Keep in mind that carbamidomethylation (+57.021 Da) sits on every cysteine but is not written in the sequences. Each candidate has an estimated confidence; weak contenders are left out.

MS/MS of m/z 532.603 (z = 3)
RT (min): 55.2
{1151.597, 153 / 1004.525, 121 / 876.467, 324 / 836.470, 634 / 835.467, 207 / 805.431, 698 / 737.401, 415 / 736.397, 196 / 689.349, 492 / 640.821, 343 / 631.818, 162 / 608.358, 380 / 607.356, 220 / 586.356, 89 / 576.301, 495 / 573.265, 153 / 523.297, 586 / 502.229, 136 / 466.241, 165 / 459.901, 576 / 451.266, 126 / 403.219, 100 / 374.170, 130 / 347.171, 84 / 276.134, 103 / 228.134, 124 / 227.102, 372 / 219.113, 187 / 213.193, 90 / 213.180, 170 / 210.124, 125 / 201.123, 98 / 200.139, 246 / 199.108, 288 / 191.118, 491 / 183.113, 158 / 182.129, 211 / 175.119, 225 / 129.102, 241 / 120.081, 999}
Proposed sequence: FAPEFQAPNKYQR [confident]
Modified residues: none
Calculated mass: 1594.7892 Da
Explained intensity: 61%
Bond coverage: 8 of 12
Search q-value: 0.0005
Measured neutral mass: 1594.787 Da
Interpreted peaks:
- 120.081: F immonium
- 175.119: y1
- 191.118: a2
- 199.108: int(PE-CO)
- 219.113: b2
- 227.102: int(PE)
- 276.134: int(FQ)
- 347.171: int(FQA)
- 374.170: int(PEF)
- 403.219: y6++
- 459.901: y11+++
- 466.241: y3
- 502.229: int(PEFQ)
- 573.265: int(PEFQA)
- 576.301: y9++
- 631.818: y10-H2O++
- 640.821: y10++
- 689.349: y11++
- 805.431: y6
- 876.467: y7
- 1004.525: y8
- 1151.597: y9

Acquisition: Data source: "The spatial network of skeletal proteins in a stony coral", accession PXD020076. This one is from Stylophora pistillata. Recorded for this sample: material: skeleton (cleaned skeletal powder); treatment: BS3 cross-linking; extract: EDTA-soluble skeletal organic matrix. Proteins were subjected to digestion with trypsin. Spectra from Q Exactive HF.